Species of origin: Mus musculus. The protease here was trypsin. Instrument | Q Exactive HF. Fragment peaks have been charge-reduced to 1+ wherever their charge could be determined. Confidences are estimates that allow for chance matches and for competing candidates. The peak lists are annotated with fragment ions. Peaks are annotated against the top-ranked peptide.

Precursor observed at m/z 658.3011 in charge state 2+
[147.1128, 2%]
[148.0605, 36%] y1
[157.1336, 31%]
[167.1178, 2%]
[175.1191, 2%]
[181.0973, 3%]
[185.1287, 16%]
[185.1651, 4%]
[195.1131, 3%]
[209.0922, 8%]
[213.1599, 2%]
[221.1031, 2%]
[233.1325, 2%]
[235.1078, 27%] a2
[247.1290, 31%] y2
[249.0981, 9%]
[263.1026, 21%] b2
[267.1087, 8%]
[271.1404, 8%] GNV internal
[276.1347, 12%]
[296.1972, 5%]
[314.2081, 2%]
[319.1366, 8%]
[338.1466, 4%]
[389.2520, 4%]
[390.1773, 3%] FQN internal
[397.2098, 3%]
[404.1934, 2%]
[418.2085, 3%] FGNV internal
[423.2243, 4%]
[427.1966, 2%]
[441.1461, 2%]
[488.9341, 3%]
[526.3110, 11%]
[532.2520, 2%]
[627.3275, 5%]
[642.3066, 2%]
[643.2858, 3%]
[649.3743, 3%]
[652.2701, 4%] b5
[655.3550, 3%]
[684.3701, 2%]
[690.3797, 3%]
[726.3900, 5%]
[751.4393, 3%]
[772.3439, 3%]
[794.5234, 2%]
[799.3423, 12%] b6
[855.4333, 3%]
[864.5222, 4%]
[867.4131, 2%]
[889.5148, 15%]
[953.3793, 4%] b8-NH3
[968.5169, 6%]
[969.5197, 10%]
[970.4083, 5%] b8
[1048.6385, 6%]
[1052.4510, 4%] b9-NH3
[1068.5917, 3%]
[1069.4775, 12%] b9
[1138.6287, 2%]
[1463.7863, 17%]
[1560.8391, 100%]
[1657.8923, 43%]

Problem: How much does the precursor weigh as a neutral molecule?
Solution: Evaluating 2 × (m/z − 1.00728) gives 1314.588 Da.

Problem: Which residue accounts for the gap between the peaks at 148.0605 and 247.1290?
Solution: Peak-to-peak difference 99.0685; matches valine (V), residue mass 99.0684.

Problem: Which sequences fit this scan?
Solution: DFFQNFGNVVE
Reliability: secure

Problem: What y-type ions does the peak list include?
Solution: y1 and y2.

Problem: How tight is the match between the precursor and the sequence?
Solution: Theoretical m/z = 658.3013, thus error = -0.3 ppm.

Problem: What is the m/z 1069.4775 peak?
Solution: What appears at m/z 1069.4775 is b9, namely the first 9 residues (DFFQNFGNV), charge 1+.

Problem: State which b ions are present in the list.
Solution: b2, b5, b6, b8 and b9.